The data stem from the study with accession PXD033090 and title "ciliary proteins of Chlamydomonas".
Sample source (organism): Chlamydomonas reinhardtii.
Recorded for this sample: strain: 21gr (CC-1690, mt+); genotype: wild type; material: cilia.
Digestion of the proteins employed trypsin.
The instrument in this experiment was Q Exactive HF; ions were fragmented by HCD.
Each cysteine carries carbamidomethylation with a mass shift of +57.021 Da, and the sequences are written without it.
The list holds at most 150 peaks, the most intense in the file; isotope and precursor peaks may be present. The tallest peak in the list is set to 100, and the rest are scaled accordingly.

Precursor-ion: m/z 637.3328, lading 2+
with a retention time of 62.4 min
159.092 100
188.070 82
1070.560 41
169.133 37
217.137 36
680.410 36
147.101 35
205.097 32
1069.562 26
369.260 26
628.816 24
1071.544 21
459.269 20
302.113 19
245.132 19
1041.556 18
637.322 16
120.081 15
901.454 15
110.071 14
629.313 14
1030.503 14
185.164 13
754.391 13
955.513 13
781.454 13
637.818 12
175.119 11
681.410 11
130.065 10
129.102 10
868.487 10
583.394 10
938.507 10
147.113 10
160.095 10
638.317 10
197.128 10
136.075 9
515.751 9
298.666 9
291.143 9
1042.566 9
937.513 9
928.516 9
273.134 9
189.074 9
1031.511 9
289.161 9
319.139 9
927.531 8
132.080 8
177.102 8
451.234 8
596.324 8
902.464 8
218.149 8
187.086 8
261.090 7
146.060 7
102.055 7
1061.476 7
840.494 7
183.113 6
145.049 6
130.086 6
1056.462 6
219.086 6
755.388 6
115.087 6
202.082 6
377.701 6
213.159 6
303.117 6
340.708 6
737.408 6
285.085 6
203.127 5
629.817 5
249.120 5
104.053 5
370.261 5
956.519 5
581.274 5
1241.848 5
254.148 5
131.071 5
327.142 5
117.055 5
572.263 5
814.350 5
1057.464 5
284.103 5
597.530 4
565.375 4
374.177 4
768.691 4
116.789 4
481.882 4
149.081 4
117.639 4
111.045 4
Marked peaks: 159.092: W immonium | 160.095: W immonium isotope | 185.164: a2 | 187.086: y1-H2O | 205.097: y1 | 213.159: b2 | 302.113: y2-NH3 | 303.117: y2-NH3 isotope | 319.139: y2 | 340.708: b6++ | 369.260: b3 | 370.261: b3 isotope | 628.816: prec-NH3++ | 629.313: prec-NH3++ isotope | 629.817: prec-NH3++ 2nd isotope | 680.410: b6 | 681.410: b6 isotope | 781.454: b7 | 840.494: a8 | 868.487: b8 | 937.513: b9-H2O | 955.513: b9 | 956.519: b9 isotope | 1069.562: b10
Call: LVRPVDTSSNW
Chance of being right: 99%
Alternatives: none in contention
Modifications: none | Precursor error: +3.8 ppm | Share of listed intensity explained: 33% | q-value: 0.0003 | Specificity: one end was not made by the enzyme | Order taken from the database: L1-V2, P4-D6